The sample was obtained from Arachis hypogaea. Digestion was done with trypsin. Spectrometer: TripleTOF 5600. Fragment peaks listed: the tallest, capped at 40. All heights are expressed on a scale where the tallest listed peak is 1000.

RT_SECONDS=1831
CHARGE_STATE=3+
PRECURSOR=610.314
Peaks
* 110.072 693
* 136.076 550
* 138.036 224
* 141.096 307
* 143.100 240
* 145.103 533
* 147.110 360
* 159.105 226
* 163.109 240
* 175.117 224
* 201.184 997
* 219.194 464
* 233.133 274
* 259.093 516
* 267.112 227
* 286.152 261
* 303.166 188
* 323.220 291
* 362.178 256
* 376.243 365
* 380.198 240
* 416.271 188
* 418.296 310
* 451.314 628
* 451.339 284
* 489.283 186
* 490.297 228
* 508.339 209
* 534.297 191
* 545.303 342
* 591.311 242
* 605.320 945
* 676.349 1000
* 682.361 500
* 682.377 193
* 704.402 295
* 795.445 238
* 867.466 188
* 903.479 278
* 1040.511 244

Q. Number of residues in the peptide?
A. 13 residues in total.

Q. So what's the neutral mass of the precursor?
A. 1827.920 Da, found by subtracting 1.00728 from the m/z and multiplying the difference by 3.

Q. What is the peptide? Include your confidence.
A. (itraq8)-ANDAINMIHELQR (confidence 0.99)

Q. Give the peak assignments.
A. 175.117: y1 | 545.303: y4 | 682.361: y5 | 795.445: y6 | 1040.511: y8 | 376.243: b1 | 490.297: b2 | 605.320: b3 | 676.349: b4 | 903.479: b6 | 286.152: y2-17 | 110.072: Imm-H